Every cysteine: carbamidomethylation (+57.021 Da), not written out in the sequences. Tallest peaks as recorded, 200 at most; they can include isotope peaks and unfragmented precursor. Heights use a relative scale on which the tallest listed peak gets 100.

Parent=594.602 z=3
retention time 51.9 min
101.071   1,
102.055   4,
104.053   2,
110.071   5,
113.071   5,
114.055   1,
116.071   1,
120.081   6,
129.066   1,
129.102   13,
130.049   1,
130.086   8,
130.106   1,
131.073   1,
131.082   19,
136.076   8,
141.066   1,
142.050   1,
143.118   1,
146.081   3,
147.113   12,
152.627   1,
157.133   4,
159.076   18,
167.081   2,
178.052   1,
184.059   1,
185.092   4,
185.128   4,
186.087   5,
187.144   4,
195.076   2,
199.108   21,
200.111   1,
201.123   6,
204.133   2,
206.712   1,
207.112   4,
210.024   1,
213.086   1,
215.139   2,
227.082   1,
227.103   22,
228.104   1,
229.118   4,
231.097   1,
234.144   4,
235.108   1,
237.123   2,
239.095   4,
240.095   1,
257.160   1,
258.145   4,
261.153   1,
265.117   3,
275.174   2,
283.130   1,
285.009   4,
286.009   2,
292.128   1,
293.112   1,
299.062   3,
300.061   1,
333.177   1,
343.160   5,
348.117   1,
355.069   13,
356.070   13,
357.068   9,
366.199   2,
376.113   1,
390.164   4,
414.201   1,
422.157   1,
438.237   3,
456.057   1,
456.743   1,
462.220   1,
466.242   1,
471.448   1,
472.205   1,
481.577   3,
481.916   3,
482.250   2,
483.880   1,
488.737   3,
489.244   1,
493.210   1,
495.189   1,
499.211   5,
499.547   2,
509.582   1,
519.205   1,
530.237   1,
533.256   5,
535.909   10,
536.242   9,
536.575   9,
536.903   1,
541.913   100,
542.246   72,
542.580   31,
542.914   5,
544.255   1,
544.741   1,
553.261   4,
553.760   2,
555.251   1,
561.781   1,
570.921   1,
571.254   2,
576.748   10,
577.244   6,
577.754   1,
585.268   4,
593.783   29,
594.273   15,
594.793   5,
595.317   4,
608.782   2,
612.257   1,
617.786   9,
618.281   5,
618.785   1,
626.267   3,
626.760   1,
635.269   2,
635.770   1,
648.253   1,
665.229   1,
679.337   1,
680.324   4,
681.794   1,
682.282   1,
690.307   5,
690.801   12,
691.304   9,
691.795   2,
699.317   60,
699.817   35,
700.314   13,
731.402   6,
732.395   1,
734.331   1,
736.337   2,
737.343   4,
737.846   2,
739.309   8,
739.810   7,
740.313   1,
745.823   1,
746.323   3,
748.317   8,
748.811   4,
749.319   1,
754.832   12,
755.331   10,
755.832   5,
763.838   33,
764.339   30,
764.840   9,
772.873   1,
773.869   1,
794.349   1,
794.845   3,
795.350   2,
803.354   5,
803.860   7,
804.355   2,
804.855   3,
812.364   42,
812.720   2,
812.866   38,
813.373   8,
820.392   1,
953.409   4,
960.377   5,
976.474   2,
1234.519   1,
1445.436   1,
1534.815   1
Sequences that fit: {"ASPEYEENMHRYQK": "99%"}
Modifications: none | Calculated monoisotopic mass: 1780.7839 Da | Matched intensity: 67% | Backbone bonds with an ion: 11 of 13 | Taxon: Homo sapiens | Observed mass: 1780.784 Da
Peaks accounted for: imm. Q (101.07); imm. E (102.06); imm. M (104.05); imm. H (110.07); y1-H2O (129.10); y1-NH3 (130.09); y1-H2O 13C (130.11); a2 (131.08); imm. Y (136.08); b2-H2O (141.07); y1 (147.11); b2 (159.08); int SP-H2O (167.08); int SP (185.09); int PE-CO (199.11); int PE-CO 13C (200.11); int PE (227.10); int PE 13C (228.10); y2-H2O (257.16); y2-NH3 (258.15); int EY-CO (265.12); y2 (275.17); int YQ (292.13); int EY (293.11); y5++ (366.20); int PEY (390.16); int EYE (422.16); y3 (438.24); y7++ (488.74); int PEYE (519.21); y12+++ (541.91); y12+++ 13C (542.25); y12+++ 13C2 (542.58); y12+++ 13C3 (542.91); y8-H2O++ (544.26); y8-NH3++ (544.74); y8++ (553.26); y8++ 13C (553.76); y13+++ (570.92); y13+++ 13C (571.25); y9-H2O++ (608.78); y9++ (617.79); int PEYEE (648.25); y10-H2O++ (690.31); y10-NH3++ (690.80); y10-NH3++ 13C (691.30); y10++ (699.32); y10++ 13C (699.82); y10++ 13C2 (700.31); y5 (731.40); y11-H2O++ (754.83); y11-H2O++ 13C (755.33); y11-H2O++ 13C2 (755.83); y11++ (763.84); y11++ 13C (764.34); y11++ 13C2 (764.84); y12-H2O++ (803.35); y12-NH3++ (803.86); y12-NH3++ 13C (804.36); y12-NH3++ 13C2 (804.86); y12++ (812.36); y12++ 13C (812.87); y12++ 13C2 (813.37); y7 (976.47)

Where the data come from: Sampled organism(s): Homo sapiens. Conditions of this sample: material: colorectal tissue, microdissected cells (FFPE); clinical group: cancer. Digestion was done with trypsin. The peptide ions were fragmented by HCD.